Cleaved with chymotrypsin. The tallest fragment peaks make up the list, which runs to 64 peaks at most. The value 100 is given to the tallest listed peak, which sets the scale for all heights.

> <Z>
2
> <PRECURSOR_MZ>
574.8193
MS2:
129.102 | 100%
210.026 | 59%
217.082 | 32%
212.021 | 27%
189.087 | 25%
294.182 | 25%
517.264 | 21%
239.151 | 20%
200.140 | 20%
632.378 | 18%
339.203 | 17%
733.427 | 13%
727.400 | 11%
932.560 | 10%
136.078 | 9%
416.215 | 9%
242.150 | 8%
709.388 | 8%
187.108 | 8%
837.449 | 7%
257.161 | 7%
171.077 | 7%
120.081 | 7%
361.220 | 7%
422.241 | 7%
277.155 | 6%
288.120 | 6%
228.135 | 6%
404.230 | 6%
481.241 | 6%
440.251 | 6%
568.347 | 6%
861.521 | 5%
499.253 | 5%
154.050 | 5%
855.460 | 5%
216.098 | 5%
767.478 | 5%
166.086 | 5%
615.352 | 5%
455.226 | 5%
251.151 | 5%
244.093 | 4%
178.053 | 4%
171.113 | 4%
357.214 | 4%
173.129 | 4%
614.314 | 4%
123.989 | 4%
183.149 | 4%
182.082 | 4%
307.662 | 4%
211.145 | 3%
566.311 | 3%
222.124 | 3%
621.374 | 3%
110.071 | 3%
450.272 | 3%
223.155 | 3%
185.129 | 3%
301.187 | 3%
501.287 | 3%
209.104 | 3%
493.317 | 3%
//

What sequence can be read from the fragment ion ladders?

The precursor is at m/z 574.8193, its charge is 2+, and its neutral mass is 1147.624 Da.

The y series is read from the C-terminus and starts from water plus a proton (19.018):
y1 166.086: +147.068 = F
y2 294.182: +128.096 = K
y3 422.241: +128.059 = Q
y5 632.378: +210.137 = a gap consistent with L/I + P
y6 733.427: +101.049 = T
y7 861.521: +128.094 = K
y8 932.560: +71.039 = A
Beyond the last y ion, up to the whole peptide (MH+): 216.07 = a gap consistent with D + T, or E + S

Start at 1.007 (a proton) and follow the b series from the N-terminus:
b2 217.082: +216.075 = a gap consistent with D + T, or E + S
b3 288.120: +71.038 = A
b4 416.215: +128.095 = K
b5 517.264: +101.049 = T
b6 614.314: +97.050 = P
b7 727.400: +113.086 = L/I
b8 855.460: +128.060 = Q
Step from the final b ion to the whole peptide (MH+ - H2O): 275.16 = a gap consistent with F + K

Reading, N- to C-terminus: [216.075]AKTPLQKF (unresolved stretches are given as masses). L stands for leucine or isoleucine, which have the same mass.

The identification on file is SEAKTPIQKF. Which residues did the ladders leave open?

SE weighs 216.075, for the gap of 216.075.
Whole peptide: calculated 1147.624 Da, measured 1147.624.

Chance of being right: 99%
Labelled peaks: 217.082 [b2], 189.087 [a2], 294.182 [y2], 517.264 [b5], 632.378 [y5], 339.203 [int(PIQ)], 733.427 [y6], 727.400 [b7], 932.560 [y8], 416.215 [b4], 709.388 [b7-18], 837.449 [b8-18], 120.081 [imm F], 422.241 [y3], 277.155 [y2-17], 288.120 [b3], 404.230 [y3-18], 440.251 [int(TPIQ)], 861.521 [y7], 499.253 [b5-18], 855.460 [b8], 166.086 [y1], 615.352 [y5-17], 614.314 [b6], 307.662 [b6^2+], 566.311 [parent-17^2+], 301.187 [int(AKT)]